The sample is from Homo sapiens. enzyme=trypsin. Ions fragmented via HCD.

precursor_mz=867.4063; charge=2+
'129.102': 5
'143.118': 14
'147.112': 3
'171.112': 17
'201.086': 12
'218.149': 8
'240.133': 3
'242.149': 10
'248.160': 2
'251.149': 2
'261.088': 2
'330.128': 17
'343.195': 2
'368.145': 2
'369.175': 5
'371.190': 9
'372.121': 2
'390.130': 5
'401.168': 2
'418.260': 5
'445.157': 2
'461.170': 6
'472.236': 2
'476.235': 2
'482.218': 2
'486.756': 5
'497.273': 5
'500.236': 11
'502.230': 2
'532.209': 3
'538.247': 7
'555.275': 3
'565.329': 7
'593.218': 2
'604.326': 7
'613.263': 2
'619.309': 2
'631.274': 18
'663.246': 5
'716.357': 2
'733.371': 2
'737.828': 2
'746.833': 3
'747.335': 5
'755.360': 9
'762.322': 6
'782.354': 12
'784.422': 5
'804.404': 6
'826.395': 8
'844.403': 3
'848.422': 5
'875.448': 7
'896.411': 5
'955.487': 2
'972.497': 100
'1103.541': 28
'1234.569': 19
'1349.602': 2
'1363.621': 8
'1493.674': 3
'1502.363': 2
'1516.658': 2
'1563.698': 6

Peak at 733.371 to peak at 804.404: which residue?
A difference of 71.033 is observed; it matches alanine (A), residue mass 71.037.

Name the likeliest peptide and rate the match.
AVAEEMMPAAEKEEAK (prob. 99%)

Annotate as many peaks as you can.
129.102 y1-H2O+ | 143.118 a2+ | 147.112 y1+ | 171.112 b2+ | 201.086 AE internal | 218.149 y2+ | 240.133 PAA internal | 242.149 b3+ | 261.088 EM internal | 330.128 AEE internal | 343.195 a4+ | 369.175 PAAE internal | 371.190 b4+ | 372.121 EEM-H2O internal | 390.130 EEM internal | 461.170 AEEM internal | 472.236 a5+ | 476.235 y4+ | 482.218 b5-H2O+ | 486.756 y9++ | 497.273 PAAEK internal | 500.236 b5+ | 604.326 y5+ | 613.263 b6-H2O+ | 631.274 b6+ | 733.371 y6+ | 737.828 y13-H2O++ | 746.833 y13++ | 762.322 b7+ | 782.354 y14++ | 804.404 y7+ | 875.448 y8+ | 972.497 y9+ | 1103.541 y10+ | 1234.569 y11+ | 1363.621 y12+ | 1516.658 b14+ | 1563.698 y14+

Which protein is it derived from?
Histone-lysine N-methyltransferase 2B (KMT2B, Q9UMN6), residues 385 to 400.

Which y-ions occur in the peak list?
y1, y2, y4, y5, y6, y7, y8, y9, y10, y11, y12, y13 and y14.

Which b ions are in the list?
b2, b3, b4, b5, b6, b7 and b14.